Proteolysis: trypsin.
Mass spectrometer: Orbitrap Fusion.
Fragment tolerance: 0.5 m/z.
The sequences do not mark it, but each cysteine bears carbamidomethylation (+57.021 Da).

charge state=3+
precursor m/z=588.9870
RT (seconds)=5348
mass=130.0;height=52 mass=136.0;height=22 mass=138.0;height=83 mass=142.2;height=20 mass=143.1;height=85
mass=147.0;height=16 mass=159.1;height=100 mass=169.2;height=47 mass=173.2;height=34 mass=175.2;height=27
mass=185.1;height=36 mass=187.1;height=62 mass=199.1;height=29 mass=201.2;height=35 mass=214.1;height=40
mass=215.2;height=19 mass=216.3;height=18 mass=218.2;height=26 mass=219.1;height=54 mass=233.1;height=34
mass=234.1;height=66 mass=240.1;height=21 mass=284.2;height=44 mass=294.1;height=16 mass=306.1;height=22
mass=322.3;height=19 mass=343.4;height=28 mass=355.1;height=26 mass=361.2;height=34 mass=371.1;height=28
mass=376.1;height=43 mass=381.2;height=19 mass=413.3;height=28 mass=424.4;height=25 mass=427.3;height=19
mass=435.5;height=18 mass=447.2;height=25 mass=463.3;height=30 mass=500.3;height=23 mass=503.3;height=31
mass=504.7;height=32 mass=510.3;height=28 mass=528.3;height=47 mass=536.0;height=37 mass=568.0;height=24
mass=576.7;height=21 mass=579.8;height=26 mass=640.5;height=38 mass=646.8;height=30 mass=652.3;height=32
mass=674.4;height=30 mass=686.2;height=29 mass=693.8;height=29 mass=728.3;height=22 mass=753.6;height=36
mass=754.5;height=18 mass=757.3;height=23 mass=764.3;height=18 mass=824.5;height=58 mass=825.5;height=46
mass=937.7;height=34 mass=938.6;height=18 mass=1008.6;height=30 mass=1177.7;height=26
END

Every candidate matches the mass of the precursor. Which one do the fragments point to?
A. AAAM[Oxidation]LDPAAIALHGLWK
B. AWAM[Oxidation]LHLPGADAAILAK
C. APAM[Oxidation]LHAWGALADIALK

The answer is AAAM[Oxidation]LDPAAIALHGLWK, option A. Matched b and y ions per candidate: 14 for A, 5 for B and 8 for C.

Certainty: 0.99
Identified fragments: 159.1 = W immonium; 143.1 = b2; 824.5 = y7; 214.1 = b3; 640.5 = y5; 753.6 = y6; 361.2 = b4; 937.7 = y8; 504.7 = y9++; 503.3 = y4; 646.8 = y12++; 1008.6 = y9; 686.2 = b7; 757.3 = b8; 938.6 = y8 iso1; 754.5 = y6 iso1; 147.0 = y1